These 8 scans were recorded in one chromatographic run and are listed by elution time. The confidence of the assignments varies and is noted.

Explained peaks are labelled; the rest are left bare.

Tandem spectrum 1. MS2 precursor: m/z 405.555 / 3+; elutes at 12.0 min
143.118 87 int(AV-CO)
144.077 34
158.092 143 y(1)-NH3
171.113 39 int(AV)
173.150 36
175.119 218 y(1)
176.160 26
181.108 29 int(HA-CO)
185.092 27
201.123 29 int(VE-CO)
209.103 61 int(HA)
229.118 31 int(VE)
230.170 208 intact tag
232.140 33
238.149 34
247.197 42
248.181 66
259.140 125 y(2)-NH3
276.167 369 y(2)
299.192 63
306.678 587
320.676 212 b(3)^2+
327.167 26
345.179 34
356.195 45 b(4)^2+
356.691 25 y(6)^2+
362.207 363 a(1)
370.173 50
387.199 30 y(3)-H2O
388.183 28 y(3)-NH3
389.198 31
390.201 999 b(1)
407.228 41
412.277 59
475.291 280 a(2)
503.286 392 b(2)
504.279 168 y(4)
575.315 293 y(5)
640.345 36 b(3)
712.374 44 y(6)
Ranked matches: {"[TMT6plex]-C[Carbamidomethyl]IHAVETR": "very high, 99%"}
Monoisotopic mass: 1213.6440 Da

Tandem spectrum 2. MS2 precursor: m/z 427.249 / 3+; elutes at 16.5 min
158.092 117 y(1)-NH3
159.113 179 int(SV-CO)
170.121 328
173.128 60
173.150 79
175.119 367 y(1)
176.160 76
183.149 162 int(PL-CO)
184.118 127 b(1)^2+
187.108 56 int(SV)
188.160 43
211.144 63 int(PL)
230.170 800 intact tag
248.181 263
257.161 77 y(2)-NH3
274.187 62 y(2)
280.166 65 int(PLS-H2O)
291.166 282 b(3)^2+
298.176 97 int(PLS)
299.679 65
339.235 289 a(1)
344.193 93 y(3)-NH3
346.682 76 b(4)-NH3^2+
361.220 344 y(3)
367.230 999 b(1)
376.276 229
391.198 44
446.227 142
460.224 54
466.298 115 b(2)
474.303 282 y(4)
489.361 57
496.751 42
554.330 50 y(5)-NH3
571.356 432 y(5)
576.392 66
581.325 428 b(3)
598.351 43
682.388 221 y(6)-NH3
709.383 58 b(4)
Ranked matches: {"[TMT6plex]-HVDQPLSVR": "very high, 99%"}
Monoisotopic mass: 1278.7247 Da

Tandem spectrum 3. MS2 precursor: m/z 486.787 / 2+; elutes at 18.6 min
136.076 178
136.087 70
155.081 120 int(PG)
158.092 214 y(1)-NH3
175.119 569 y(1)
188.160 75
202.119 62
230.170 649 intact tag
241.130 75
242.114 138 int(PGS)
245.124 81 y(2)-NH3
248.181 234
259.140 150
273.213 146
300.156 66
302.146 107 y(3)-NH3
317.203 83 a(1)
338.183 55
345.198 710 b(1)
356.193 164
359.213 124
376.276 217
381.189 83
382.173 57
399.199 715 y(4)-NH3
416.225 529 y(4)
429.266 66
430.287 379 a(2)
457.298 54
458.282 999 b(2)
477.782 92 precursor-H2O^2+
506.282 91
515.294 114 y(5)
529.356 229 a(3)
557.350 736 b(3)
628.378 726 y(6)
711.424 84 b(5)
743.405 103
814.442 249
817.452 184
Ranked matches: {"[TMT6plex]-DLVPGSR": "very high, 98%"}
Monoisotopic mass: 971.5603 Da

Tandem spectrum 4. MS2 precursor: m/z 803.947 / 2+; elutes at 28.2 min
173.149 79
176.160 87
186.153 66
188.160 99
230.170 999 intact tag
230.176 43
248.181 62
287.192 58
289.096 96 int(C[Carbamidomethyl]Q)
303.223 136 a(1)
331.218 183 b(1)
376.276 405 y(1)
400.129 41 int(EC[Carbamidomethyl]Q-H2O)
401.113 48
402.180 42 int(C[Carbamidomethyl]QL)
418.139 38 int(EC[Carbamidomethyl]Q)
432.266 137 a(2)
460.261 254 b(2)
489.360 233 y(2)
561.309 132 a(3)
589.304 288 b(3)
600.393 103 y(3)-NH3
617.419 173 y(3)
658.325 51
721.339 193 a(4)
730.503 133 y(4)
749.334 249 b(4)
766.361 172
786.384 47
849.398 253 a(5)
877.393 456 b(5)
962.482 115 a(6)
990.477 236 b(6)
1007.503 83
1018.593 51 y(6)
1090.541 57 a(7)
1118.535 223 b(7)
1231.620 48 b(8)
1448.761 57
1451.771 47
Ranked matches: {"[TMT6plex]-TEEC[Carbamidomethyl]QLQLK[TMT6plex]": "very high, 99%"}
Monoisotopic mass: 1605.8802 Da

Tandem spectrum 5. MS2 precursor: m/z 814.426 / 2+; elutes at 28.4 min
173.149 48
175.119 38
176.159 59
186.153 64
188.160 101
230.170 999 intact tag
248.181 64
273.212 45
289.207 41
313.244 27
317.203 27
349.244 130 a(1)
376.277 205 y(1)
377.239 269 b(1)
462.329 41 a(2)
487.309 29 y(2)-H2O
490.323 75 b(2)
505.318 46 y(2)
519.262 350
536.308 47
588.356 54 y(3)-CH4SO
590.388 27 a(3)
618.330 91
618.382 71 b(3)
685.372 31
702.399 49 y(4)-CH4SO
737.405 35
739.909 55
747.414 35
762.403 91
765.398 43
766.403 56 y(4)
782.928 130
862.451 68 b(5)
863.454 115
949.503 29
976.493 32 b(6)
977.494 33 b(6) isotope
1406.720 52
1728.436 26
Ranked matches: {"[TMT6plex]-FLQEDNM[Oxidation]EK[TMT6plex]": "very high, 99%"}
Monoisotopic mass: 1626.8329 Da

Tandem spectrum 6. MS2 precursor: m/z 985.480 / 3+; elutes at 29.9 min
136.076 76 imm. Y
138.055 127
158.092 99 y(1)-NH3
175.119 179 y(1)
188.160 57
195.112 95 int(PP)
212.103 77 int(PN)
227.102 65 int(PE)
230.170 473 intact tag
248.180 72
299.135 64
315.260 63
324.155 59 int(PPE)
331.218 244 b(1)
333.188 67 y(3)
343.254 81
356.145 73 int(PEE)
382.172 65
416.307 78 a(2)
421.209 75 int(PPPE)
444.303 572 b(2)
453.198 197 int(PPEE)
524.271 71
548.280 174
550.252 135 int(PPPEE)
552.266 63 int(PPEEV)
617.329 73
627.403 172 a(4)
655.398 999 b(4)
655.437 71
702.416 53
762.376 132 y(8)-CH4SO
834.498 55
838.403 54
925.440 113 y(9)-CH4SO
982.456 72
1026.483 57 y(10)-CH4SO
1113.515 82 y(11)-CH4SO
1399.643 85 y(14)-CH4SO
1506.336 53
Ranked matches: {"[TMT6plex]-TLPNPPPEEVSTGTQSTYSTM[Oxidation]GTASR": "low, 60%"}

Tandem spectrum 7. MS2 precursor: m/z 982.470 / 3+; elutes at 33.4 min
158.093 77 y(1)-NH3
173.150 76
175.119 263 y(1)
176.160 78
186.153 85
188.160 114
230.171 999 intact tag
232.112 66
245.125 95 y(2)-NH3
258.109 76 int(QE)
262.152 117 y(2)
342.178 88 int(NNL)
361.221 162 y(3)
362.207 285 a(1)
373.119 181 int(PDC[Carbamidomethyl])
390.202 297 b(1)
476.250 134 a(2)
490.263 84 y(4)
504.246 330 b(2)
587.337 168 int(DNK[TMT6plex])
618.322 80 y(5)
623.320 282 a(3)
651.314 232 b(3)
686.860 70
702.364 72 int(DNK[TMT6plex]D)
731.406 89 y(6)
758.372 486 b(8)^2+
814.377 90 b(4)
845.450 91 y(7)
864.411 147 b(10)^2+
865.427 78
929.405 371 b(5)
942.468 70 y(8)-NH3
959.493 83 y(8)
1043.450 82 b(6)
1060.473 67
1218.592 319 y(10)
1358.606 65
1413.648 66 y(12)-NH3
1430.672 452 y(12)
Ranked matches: {"[TMT6plex]-C[Carbamidomethyl]NFYDNK[TMT6plex]DPDC[Carbamidomethyl]VNNLQEVSR": "very high, 99%"}
Monoisotopic mass: 2944.3849 Da

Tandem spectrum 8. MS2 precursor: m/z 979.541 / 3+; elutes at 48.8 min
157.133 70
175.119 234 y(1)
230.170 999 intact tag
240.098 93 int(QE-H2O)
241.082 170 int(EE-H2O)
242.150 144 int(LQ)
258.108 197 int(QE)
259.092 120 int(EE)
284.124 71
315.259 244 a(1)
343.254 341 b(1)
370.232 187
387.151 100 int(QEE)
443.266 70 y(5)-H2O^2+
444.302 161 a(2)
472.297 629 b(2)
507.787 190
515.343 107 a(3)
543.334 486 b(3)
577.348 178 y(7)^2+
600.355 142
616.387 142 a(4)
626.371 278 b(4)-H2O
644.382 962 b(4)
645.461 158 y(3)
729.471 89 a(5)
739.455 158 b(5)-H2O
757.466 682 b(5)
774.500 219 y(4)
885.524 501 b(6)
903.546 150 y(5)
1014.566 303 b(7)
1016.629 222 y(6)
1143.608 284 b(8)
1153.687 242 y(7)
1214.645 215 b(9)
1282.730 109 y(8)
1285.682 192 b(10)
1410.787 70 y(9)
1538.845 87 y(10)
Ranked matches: {"[TMT6plex]-LEATLQEEAAIQQEHLEELK[TMT6plex]R": "very high, 99%"}
Monoisotopic mass: 2935.6020 Da

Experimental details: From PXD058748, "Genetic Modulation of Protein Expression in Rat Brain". This one is from Rattus norvegicus. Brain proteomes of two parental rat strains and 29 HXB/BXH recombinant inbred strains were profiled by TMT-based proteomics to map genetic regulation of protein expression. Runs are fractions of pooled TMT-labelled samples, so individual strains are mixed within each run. Sample conditions: material: whole brain. Proteins were subjected to digestion with trypsin. Precursors were fragmented using HCD; instrument: Orbitrap Fusion.